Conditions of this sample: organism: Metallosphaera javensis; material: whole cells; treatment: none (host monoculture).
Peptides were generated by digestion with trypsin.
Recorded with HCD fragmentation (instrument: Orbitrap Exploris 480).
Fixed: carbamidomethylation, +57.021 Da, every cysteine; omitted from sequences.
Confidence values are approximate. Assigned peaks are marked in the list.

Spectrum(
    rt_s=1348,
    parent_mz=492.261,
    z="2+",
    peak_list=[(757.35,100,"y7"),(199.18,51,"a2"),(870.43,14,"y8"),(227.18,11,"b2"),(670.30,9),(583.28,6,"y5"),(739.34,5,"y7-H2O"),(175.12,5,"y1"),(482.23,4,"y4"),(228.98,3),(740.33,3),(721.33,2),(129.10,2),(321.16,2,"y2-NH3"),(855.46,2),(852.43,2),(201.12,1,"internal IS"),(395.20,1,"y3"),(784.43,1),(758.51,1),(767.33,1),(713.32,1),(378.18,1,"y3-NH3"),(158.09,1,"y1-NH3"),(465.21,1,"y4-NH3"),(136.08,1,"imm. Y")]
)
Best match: IISSTSGYR - 0.99
Modified residues: none; Elemental formula: C42H70N12O15; Theoretical neutral mass: 982.5084 Da; Matched intensity: 88%; Residues the ladder does not order: G7-Y8